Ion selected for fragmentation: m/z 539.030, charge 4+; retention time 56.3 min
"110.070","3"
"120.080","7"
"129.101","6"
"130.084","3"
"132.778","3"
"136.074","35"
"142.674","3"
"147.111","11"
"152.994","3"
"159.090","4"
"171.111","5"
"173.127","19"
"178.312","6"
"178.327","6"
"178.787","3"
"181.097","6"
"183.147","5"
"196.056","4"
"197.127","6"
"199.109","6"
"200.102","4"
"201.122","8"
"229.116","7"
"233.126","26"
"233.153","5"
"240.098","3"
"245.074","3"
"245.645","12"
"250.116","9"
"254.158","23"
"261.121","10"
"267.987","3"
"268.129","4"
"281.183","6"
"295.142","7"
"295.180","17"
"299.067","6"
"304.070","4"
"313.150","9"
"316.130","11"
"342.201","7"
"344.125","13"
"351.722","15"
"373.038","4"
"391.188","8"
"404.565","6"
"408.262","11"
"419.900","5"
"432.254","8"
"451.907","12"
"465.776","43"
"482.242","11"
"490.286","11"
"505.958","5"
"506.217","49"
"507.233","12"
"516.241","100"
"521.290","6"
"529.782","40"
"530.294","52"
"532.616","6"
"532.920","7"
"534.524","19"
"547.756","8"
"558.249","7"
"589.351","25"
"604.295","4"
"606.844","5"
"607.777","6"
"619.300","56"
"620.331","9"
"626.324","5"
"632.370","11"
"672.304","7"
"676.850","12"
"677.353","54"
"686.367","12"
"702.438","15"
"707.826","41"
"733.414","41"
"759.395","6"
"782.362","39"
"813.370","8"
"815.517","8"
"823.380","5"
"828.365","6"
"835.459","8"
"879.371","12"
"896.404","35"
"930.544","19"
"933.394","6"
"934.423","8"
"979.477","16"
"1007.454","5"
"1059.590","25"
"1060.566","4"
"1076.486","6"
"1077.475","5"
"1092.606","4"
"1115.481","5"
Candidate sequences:
#1 RPHVVILDEPTNYLDRES	high, 99%
PTMs: none; Elemental formula: C94H149N27O31; Explained intensity: 50%; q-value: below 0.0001; Cleavage: one end was not made by the enzyme; Residues the ladder does not order: R1-P2, H3-V4, P10-T11, R16-S18
Matched peaks: 110.070 is immonium H; 136.074 is immonium Y; 201.122 is internal LD-CO; 229.116 is internal LD; 245.074 is internal DE; 245.645 is b4 2+; 254.158 is b2; 295.180 is b5 2+; 313.150 is internal PTN; 342.201 is internal ILD; 351.722 is b6 2+; 391.188 is y3; 408.262 is b7 2+; 419.900 is b11 3+; 465.776 is b8 2+; 490.286 is b4; 506.217 is y4; 521.290 is b9-H2O 2+; 530.294 is b9 2+; 534.524 is parent-H2O 4+; 547.756 is y9 2+; 589.351 is b5; 619.300 is y5; 677.353 is b12-H2O 2+; 686.367 is b12 2+; 702.438 is b6; 782.362 is y6; 815.517 is b7; 879.371 is y7-NH3; 896.404 is y7; 930.544 is b8; 1059.590 is b9; 1076.486 is y9-H2O; 1077.475 is y9-NH3

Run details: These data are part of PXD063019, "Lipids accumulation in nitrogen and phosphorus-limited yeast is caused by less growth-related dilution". The study covers Yarrowia lipolytica and Rhodotorula toruloides. The sample: strain: IFO0880; material: cells; method: label-free data-dependent acquisition, Orbitrap Fusion Lumos. The proteins underwent trypsin digestion. MS2 fragmentation method: HCD.